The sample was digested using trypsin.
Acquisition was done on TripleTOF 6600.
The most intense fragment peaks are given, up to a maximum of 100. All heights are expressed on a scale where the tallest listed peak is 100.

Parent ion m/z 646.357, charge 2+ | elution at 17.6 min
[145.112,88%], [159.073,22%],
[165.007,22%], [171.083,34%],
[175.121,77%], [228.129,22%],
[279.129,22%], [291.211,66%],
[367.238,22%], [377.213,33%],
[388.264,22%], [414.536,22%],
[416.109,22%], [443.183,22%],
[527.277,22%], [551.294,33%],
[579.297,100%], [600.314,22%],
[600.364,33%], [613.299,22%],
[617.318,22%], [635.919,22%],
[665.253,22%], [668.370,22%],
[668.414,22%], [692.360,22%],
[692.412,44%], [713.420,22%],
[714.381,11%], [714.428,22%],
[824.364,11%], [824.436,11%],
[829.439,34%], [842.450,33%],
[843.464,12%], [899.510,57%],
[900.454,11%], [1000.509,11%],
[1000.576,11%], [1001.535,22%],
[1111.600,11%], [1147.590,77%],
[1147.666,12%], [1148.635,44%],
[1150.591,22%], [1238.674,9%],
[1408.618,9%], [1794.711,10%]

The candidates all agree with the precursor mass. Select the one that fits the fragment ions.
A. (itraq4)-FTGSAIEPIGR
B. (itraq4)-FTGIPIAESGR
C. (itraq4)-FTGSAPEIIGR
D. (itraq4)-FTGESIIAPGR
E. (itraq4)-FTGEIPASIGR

Best fit: E

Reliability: 99%
Peak assignments:
579.297: b4
145.112: tag ion
175.121: y1
899.510: y9
551.294: a4
600.364: y6
842.450: y8
692.360: b5
713.420: y7
843.464: y8+i
824.436: y8-H2O
1000.509: y10